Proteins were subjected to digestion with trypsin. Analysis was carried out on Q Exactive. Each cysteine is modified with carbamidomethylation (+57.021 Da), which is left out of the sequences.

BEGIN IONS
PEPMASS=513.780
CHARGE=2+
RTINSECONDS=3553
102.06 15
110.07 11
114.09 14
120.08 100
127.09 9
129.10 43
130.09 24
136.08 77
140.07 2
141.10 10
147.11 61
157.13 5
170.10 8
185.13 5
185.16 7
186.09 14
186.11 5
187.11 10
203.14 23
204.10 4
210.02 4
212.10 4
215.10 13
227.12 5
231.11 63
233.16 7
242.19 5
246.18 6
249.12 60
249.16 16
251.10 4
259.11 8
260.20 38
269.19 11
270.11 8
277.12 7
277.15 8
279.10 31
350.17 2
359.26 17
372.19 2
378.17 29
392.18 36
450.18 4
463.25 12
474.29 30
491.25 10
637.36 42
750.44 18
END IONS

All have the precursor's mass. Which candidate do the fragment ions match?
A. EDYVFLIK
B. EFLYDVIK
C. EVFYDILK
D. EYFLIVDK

Which one? B, EFLYDVIK.

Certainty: 0.99
Labelled peaks: 147.11 = y1 +K, 260.20 = y2 +I, 359.26 = y3 +V, 474.29 = y4 +D, 637.36 = y5 +Y, 750.44 = y6 +L, 277.12 = b2 +EF, 129.10 = y1-H2O, 130.09 = y1-NH3, 242.19 = y2-H2O, 259.11 = b2-H2O, 372.19 = b3-H2O, 102.06 = a1, 249.12 = a2, 187.11 = int. DV-CO, 215.10 = int. DV, 249.16 = int. LY-CO, 251.10 = int. YD-CO, 277.15 = int. LY, 279.10 = int. YD, 378.17 = int. YDV, 392.18 = int. LYD, 491.25 = int. LYDV, 120.08 = imm F, 136.08 = imm Y